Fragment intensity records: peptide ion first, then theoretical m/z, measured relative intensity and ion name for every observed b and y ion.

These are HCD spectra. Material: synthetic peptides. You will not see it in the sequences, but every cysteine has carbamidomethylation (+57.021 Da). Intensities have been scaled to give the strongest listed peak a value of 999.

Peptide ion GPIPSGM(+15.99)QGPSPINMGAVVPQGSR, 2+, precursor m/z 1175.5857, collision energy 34
155.081 139 b2
175.119 156 y1
268.166 46 b3
319.172 59 y3
544.284 999 y5
643.352 207 y6
742.421 70 y7
870.479 216 y9
1001.520 109 y10
1042.007 96 y21(2+)
1115.563 173 y11
1325.699 253 y13
1509.784 179 y15
1566.806 182 y16
1694.864 50 y17

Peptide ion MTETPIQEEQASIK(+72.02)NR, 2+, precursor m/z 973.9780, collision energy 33
175.119 400 y1
233.095 134 b2
289.162 144 y2
362.138 114 b3
463.186 116 b4
489.278 242 y3
602.362 104 y4
689.394 331 y5
742.889 86 y12(2+)
760.431 301 y6
888.490 320 y7
1017.532 478 y8
1146.575 584 y9
1274.634 525 y10
1387.718 166 y11
1484.770 999 y12

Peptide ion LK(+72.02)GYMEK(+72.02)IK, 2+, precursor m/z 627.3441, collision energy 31
147.113 385 y1
260.197 123 y2
314.207 281 b2
333.170 11 b5(2+)
371.229 87 b3
460.313 99 y3
497.749 10 b7(2+)
534.292 32 b4
570.802 300 y8(2+)
589.356 176 y4
665.333 63 b5
720.396 122 y5
883.459 163 y6
940.481 999 y7
994.491 52 b7
1140.597 76 y8